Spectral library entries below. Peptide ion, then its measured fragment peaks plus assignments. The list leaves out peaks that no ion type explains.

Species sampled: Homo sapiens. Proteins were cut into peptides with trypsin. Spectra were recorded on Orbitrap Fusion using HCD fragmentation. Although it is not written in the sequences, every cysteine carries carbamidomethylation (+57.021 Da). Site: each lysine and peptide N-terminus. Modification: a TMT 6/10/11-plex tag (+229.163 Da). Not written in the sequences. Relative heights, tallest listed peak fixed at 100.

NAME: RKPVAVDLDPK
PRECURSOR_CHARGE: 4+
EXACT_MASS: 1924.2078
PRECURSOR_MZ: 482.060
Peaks
x=201.1232; y=2; annotation=int DL-CO
x=229.1184; y=2; annotation=int DL
x=230.1702; y=7; annotation=whole tag
x=237.1678; y=41; annotation=y2^2+
x=337.5672; y=4; annotation=b5^3+
x=370.5899; y=3; annotation=b6^3+
x=372.2678; y=2; annotation=b2^2+
x=376.2756; y=33; annotation=y1
x=408.9322; y=82; annotation=b7^3+
x=446.6274; y=6; annotation=b8^3+
x=461.8145; y=3; annotation=b4-NH3^2+
x=473.3284; y=100; annotation=y2
x=484.9693; y=80; annotation=b9^3+
x=497.3343; y=5; annotation=b5-NH3^2+
x=505.8472; y=7; annotation=b5^2+
x=546.8677; y=2; annotation=b6-NH3^2+
x=555.3817; y=4; annotation=b6^2+
x=588.3553; y=7; annotation=y3
x=604.3819; y=10; annotation=b7-NH3^2+
x=612.8951; y=56; annotation=b7^2+
x=669.4384; y=5; annotation=b8^2+
x=701.4415; y=3; annotation=y4
x=718.4386; y=4; annotation=b9-NH3^2+
x=726.9512; y=33; annotation=b9^2+
Match confidence: 99%

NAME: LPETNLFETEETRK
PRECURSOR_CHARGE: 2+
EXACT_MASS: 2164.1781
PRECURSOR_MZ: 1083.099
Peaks
x=230.1701; y=100; annotation=whole tag
x=315.2590; y=54; annotation=a1
x=343.2541; y=100; annotation=b1
x=376.2762; y=14; annotation=y1
x=569.3483; y=10; annotation=b3
x=633.4247; y=19; annotation=y3
x=762.4666; y=8; annotation=y4
x=784.4423; y=12; annotation=b5
x=911.9735; y=61; annotation=y13^2+
x=992.5587; y=11; annotation=y6
x=1074.0962; y=10; annotation=prec-H2O^2+
x=1074.5891; y=56; annotation=prec-NH3^2+
x=1173.6376; y=9; annotation=b8
x=1268.6753; y=11; annotation=y8
x=1381.7520; y=9; annotation=y9
x=1495.8059; y=14; annotation=y10
x=1596.8455; y=12; annotation=y11
x=1805.9230; y=12; annotation=y13-NH3
x=1822.9381; y=98; annotation=y13
Match confidence: 99%